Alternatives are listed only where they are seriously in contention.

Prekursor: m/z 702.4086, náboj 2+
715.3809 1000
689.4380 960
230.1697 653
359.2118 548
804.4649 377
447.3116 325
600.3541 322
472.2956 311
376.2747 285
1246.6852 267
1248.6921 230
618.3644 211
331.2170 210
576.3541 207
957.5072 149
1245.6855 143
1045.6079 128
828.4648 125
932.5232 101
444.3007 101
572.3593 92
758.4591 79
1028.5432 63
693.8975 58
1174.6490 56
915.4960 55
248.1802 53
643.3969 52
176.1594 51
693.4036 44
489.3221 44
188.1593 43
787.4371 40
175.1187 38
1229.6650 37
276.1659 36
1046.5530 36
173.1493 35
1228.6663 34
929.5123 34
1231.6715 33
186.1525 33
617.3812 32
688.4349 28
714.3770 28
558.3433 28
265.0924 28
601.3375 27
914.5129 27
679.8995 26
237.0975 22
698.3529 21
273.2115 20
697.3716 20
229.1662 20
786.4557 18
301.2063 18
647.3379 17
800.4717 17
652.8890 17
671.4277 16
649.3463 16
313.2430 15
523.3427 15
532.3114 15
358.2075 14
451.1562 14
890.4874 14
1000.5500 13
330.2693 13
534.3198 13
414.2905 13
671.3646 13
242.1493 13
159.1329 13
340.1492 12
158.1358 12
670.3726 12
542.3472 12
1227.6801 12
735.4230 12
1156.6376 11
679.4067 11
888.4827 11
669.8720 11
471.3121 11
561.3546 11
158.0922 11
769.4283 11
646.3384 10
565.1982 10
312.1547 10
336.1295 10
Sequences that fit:
1. (tmt)-ELQDLEAK(tmt), 99%
Modified residues: a TMT 6/10/11-plex tag on the N-terminus and a TMT 6/10/11-plex tag on K8
Formula: C56[13C]8H108N12[15N]2O20
Monoisotopic mass: 1402.8073 Da
Share of listed intensity explained: 75%
Cleavages seen: 7 of 7
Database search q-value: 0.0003
Species: Drosophila melanogaster
Identified fragments:
- 230.1697: cleaved tag
- 242.1493: LQ internal
- 331.2170: a1
- 359.2118: b1
- 376.2747: y1
- 444.3007: a2
- 447.3116: y2
- 472.2956: b2
- 558.3433: y3-H2O
- 572.3593: a3
- 576.3541: y3
- 600.3541: b3
- 671.4277: y4-H2O
- 689.4380: y4
- 693.4036: parent-H2O++
- 693.8975: parent-NH3++
- 697.3716: b4-H2O
- 698.3529: b4-NH3
- 715.3809: b4
- 786.4557: y5-H2O
- 787.4371: y5-NH3
- 800.4717: a5
- 804.4649: y5
- 828.4648: b5
- 914.5129: y6-H2O
- 915.4960: y6-NH3
- 929.5123: a6
- 932.5232: y6
- 957.5072: b6
- 1000.5500: a7
- 1028.5432: b7
- 1045.6079: y7

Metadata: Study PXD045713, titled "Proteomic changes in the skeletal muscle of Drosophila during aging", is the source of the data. Sample source (organism): Drosophila melanogaster. Recorded for this sample: run type: fraction series; strain: w1118; material: thorax (skeletal muscle), male; mixed conditions: age 1 week and 8 weeks; fraction: 4. Peptides were generated by digestion with trypsin. Fragment spectra were generated by HCD and measured on Orbitrap Fusion.